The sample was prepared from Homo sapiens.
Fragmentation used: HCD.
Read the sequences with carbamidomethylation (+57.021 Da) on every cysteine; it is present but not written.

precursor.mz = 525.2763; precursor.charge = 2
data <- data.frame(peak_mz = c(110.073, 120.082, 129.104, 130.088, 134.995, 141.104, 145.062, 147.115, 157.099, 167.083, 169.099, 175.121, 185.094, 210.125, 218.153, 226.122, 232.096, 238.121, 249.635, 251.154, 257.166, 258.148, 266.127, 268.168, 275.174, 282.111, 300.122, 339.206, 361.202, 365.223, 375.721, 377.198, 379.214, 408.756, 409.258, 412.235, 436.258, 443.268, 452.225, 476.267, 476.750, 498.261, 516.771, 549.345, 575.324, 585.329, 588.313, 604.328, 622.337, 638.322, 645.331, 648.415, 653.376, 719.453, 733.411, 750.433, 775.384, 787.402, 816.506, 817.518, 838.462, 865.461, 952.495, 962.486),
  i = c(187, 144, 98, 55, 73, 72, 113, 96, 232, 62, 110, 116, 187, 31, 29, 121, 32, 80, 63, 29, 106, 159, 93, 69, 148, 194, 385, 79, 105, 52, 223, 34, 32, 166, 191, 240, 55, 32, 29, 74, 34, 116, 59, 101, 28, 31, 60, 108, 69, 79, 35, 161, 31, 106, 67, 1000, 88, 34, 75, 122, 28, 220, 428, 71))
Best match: PSDPQLHQK (prob. 99%)
Modified residues: none
Chemical formula: C45H72N14O15
Calculated monoisotopic mass: 1048.5302 Da
Bonds covered: 7 of 8
Taxon: Homo sapiens
Observed mass: 1048.538 Da
Peaks accounted for: 110.07 imm(H), 129.10 y1-H2O, 130.09 y1-NH3, 147.12 y1, 157.10 a2, 167.08 b2-H2O, 185.09 b2, 226.12 internal-PQ, 251.15 internal-LH, 257.17 y2-H2O, 258.15 y2-NH3, 266.13 internal-HQ, 275.17 y2, 282.11 b3-H2O, 300.12 b3, 339.21 internal-PQL, 375.72 y6^2, 379.21 internal-QLH, 412.24 y3, 452.23 b8^2, 476.27 internal-PQLH, 476.75 y8^2, 604.33 internal-PQLHQ, 638.32 b6, 653.38 y5, 733.41 y6-NH3, 750.43 y6, 775.38 b7, 865.46 y7, 952.50 y8